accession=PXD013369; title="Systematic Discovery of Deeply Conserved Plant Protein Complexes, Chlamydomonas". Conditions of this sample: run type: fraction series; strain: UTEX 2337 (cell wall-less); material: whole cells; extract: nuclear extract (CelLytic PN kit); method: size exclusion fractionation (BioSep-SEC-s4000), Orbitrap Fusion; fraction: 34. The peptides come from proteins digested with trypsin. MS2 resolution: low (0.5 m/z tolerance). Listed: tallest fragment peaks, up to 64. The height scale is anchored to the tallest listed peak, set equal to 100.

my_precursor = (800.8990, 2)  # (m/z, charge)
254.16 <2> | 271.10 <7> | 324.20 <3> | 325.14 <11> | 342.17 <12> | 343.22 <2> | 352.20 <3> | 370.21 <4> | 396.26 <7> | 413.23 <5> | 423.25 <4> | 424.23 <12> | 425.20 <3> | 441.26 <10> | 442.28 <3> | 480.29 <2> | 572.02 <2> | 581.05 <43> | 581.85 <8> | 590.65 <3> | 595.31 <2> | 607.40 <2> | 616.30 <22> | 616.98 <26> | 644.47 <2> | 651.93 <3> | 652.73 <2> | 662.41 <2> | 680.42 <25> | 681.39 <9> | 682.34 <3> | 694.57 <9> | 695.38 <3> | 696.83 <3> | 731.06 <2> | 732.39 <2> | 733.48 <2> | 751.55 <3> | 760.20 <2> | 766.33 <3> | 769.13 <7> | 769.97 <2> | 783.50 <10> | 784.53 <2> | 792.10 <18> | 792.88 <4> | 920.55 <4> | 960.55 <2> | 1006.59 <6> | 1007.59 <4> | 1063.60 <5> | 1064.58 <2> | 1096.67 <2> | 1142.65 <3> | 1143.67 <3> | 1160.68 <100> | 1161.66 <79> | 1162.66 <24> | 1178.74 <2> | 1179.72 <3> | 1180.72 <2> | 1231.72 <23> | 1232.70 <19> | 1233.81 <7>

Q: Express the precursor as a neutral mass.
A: First m/z − 1.00728, then × 2: 1599.783 Da.

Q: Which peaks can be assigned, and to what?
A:
681.39  y7
1006.59  y10 +PID
1063.60  y11 +G
1160.68  y12 +P
581.05  y12 2+
1231.72  y13 +A
616.30  y13 2+
694.57  y15 2+ +GV
751.55  y16 2+ +N
271.10  b3 +VNG
370.21  b4 +V
441.26  b5 +A
595.31  b7 +PG
920.55  b10 +PID
1142.65  y12-H2O
1143.67  y12-NH3
254.16  b3-NH3
352.20  b4-H2O
423.25  b5-H2O
424.23  b5-NH3
960.55  b11-NH3
342.17  a4
1178.74  a14
792.10  precursor-H2O 2+
425.20  b5-NH3 iso1
442.28  b5 iso1
682.34  y7 iso1
1007.59  y10 iso1
1064.58  y11 iso1
1161.66  y12 iso1
1232.70  y13 iso1

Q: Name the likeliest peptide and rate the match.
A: {"VNGVAPGPIDGTAGM(ox)TK": 0.99}

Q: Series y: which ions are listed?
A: y7, y10, y11, y12, y13, y15 and y16.

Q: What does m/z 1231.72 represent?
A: That peak, m/z 1231.72, is y13: the last 13 residues (APGPIDGTAGMTK), charge 1+.